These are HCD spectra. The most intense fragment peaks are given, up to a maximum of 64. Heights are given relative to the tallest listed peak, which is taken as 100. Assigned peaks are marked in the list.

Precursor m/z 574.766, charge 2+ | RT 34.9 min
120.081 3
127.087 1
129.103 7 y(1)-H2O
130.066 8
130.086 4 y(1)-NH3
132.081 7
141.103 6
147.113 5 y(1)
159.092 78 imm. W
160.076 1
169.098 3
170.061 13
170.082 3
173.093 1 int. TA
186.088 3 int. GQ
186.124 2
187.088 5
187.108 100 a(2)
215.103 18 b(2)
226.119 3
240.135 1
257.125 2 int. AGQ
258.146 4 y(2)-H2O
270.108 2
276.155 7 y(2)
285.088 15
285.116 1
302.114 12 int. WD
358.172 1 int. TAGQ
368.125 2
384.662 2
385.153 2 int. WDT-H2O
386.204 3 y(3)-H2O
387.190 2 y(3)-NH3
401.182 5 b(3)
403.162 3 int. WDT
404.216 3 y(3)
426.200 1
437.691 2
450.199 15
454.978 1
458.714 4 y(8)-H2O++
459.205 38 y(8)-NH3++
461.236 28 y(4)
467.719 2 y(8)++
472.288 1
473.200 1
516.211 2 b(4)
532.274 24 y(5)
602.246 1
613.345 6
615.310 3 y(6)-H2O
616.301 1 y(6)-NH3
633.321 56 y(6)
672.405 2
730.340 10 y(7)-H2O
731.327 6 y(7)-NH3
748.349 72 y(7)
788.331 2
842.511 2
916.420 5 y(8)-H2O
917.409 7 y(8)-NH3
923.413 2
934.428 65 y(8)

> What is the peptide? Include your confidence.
{"N[Deamidated]VWDTAGQEK": 0.99}

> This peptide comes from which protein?
GTP-binding nuclear protein Ran (RAN, P62826), residues 62 to 71.

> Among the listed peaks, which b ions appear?
b2, b3 and b4.

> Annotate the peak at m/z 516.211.
That's b(4) at m/z 516.211, in other words the first 4 residues (NVWD), charge 1+.

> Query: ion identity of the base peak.
That peak, m/z 187.108, is a(2): the first 2 residues (NV), charge 1+, minus CO.